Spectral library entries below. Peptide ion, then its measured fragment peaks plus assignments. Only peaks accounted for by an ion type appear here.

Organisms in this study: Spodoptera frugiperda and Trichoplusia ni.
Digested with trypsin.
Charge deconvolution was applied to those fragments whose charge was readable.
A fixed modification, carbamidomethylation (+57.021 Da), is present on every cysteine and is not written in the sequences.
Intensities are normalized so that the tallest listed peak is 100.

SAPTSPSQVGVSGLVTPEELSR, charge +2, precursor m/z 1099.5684
{175.120, 2} [y1] {181.097, 4} [int(PT-H2O)] {199.107, 3} [int(PT)] {262.152, 3} [y2] {268.129, 10} [int(PTS-H2O)]
{286.140, 6} [int(PTS)] {313.152, 12} [int(PSQ)] {375.237, 4} [y3] {400.183, 3} [int(SPSQ)] {412.222, 7} [int(PSQV)]
{469.239, 2} [int(PSQVG)] {504.277, 2} [y4] {712.365, 2} [y6-H2O] {730.374, 37} [y6] {831.422, 26} [y7]
{855.418, 2} [b9] {930.489, 7} [y8] {931.497, 7} [y8 isotope] {1011.535, 3} [y20-H2O++] {1043.570, 6} [y9]
{1187.632, 62} [y11] {1286.693, 11} [y12] {1343.720, 100} [y13] {1442.786, 16} [y14] {1570.839, 3} [y15]
{1754.939, 24} [y17] {1841.964, 6} [y18]
Chance of being right: 0.99

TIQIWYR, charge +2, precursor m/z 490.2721
{136.076, 6} [Imm-Y] {159.092, 7} [Imm-W] {175.119, 10} [y1] {187.144, 84} [a2] {197.129, 6} [b2-H2O]
{214.155, 3} [int(IQ-CO)] {215.139, 10} [b2] {242.150, 5} [int(IQ)] {315.205, 2} [a3] {338.179, 8} [y2]
{343.199, 8} [b3] {507.236, 2} [y3-NH3] {524.262, 25} [y3] {637.349, 34} [y4] {748.384, 17} [y5-NH3]
{765.403, 100} [y5]
Chance of being right: 0.99